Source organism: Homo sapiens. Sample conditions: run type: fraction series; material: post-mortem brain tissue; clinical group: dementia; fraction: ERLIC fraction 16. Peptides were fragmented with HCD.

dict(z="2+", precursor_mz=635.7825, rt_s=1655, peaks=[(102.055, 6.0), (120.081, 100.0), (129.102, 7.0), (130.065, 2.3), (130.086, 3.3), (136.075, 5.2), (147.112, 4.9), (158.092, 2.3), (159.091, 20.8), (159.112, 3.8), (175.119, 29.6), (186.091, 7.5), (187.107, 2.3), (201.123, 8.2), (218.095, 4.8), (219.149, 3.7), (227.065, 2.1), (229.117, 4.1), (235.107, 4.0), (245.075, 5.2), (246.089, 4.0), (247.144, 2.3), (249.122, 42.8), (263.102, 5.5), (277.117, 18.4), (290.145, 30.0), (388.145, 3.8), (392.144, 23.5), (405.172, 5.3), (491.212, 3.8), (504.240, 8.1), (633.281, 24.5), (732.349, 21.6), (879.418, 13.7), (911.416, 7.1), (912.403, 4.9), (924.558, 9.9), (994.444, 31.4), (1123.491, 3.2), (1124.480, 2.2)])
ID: FEDFVEVDDR (near certain, 99%)
Modifications: none; Molecular formula: C56H79N13O21; Calculated monoisotopic mass: 1269.5513 Da; Mass error: -0.7 ppm; Intensity explained: 82%; Precursor neutral mass: 1269.550 Da
Matched peaks: 175.119 -> y1, 290.145 -> y2, 405.172 -> y3, 504.240 -> y4, 633.281 -> y5, 732.349 -> y6, 879.418 -> y7, 994.444 -> y8, 1123.491 -> y9, 277.117 -> b2, 392.144 -> b3, 158.092 -> y1-NH3, 388.145 -> y3-NH3, 249.122 -> a2, 201.123 -> internal-VE-CO, 219.149 -> internal-FV-CO, 227.065 -> internal-ED-H2O, 229.117 -> internal-VE, 235.107 -> internal-DF-CO, 245.075 -> internal-ED, 247.144 -> internal-FV, 263.102 -> internal-DF, 491.212 -> internal-EDFV, 102.055 -> immonium E, 120.081 -> immonium F